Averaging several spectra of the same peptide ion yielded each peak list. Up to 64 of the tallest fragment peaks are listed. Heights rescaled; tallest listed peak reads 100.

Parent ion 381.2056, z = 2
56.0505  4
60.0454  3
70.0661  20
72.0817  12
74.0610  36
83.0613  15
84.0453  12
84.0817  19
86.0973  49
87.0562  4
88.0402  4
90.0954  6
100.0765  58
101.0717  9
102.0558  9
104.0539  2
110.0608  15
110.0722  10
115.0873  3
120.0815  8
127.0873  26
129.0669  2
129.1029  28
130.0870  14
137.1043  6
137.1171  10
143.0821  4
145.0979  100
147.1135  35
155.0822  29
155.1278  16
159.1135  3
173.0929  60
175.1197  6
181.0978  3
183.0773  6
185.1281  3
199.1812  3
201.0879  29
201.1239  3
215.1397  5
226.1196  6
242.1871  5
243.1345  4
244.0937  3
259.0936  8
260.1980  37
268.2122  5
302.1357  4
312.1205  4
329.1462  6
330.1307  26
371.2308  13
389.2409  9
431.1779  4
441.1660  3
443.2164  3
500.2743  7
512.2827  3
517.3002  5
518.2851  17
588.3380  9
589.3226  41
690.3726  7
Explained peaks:
74.06  immonium T
84.05  immonium E-H2O
84.08  immonium K-NH3
86.10  immonium L/I
102.06  immonium E
129.10  y1-H2O
130.09  y1-NH3
145.10  a2
147.11  y1
155.08  b2-H2O
173.09  b2
183.08  internal-AE-H2O
201.09  internal-AE
215.14  internal-EL-CO
226.12  b3-H2O
242.19  y2-H2O
243.13  internal-EL
259.09  internal-EE
260.20  y2
302.14  internal-TAE
312.12  internal-AEE-H2O
330.13  internal-AEE
371.23  y3-H2O
389.24  y3
431.18  internal-TAEE
443.22  internal-AEEL
500.27  y4-H2O
518.29  y4
589.32  y5
690.37  y6
Leading candidate: ATAEELK, confident
PTMs: none; Elemental formula: C32H56N8O13; Matched intensity: 68%; From protein: Ras association domain-containing protein 8 (Rassf8, Q8CJ96); Location: 161-167; Organism: Mus musculus; Order taken from the database: none

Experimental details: Derived from Mus musculus. Acquired with HCD fragmentation.